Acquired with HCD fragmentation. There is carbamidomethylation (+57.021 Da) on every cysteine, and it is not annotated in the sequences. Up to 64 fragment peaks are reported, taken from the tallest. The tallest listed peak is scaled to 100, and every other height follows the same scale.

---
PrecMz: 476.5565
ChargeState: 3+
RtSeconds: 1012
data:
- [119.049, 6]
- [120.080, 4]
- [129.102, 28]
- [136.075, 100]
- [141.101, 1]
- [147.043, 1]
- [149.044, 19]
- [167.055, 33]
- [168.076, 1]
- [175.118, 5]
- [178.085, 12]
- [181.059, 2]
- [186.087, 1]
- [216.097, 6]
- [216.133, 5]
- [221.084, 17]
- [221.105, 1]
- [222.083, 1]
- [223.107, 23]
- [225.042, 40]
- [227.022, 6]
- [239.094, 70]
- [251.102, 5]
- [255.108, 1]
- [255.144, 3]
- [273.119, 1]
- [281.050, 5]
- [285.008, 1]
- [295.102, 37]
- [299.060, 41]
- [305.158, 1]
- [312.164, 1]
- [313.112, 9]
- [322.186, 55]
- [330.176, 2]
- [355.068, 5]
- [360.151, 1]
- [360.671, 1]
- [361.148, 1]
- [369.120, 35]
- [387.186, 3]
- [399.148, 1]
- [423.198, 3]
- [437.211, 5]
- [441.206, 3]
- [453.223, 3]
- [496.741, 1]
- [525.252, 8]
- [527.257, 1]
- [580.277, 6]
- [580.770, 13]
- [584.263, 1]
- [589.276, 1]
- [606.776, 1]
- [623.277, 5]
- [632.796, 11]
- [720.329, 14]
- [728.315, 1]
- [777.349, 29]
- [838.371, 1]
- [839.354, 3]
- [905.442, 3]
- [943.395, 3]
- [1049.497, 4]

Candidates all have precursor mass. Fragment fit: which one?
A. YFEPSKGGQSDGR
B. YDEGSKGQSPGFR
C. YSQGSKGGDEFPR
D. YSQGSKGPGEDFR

D

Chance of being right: 0.99
Marked peaks:
- 120.080: Imm-F
- 136.075: Imm-Y
- 175.118: y1
- 186.087: int QG
- 216.097: int SQ
- 216.133: int SK
- 223.107: a2
- 251.102: b2
- 255.108: int SQG-H2O
- 273.119: int SQG
- 305.158: y2-NH3
- 322.186: y2
- 330.176: int GSKG
- 360.151: int SQGS
- 360.671: y6 2+
- 361.148: b3-H2O
- 399.148: int PGED
- 437.211: y3
- 453.223: y8 2+
- 496.741: y9 2+
- 525.252: y10 2+
- 580.277: y11-H2O 2+
- 580.770: y11-NH3 2+
- 589.276: y11 2+
- 623.277: y5
- 632.796: y12 2+
- 720.329: y6
- 777.349: y7
- 905.442: y8
- 1049.497: y10